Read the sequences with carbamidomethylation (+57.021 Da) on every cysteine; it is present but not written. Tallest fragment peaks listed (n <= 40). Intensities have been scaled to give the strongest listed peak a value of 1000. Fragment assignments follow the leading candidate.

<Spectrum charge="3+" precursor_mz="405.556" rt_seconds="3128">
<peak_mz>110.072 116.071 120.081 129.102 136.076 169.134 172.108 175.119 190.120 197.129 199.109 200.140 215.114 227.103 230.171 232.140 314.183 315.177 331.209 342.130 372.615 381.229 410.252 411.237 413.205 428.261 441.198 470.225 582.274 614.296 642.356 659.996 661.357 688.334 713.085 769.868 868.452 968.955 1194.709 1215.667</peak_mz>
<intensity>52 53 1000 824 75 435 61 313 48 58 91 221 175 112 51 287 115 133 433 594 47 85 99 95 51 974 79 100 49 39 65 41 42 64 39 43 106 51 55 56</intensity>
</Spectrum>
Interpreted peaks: 175.119 [y1]; 232.140 [y2]; 331.209 [y3]; 428.261 [y4]; 642.356 [y6]; 868.452 [y8]; 688.334 [b6]; 215.114 [y2-NH3]; 314.183 [y3-NH3]; 410.252 [y4-H2O]; 411.237 [y4-NH3]; 169.134 [VP-CO internal]; 197.129 [VP internal]; 199.109 [PE-CO internal]; 200.140 [AK internal]; 227.103 [PE internal]; 342.130 [PED internal]; 441.198 [PEDV internal]; 470.225 [KPED internal]; 120.081 [imm(F)]
Likeliest peptide: FAKPEDVPVGR, confident
Molecular formula: C55H87N15O16
Matched intensity: 74%
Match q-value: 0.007
Protein match: NADP-dependent oxidoreductase domain-containing protein (MGAL_10B014845, A0A8B6GIM7)
Measured neutral mass: 1213.646 Da
Residues the ladder does not order: F1-K3, P4-E5

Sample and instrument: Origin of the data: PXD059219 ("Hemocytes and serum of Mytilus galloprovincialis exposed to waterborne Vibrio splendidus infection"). The origin of the sample is Mytilus galloprovincialis. The digesting enzyme was trypsin. Spectra from LTQ Orbitrap Elite.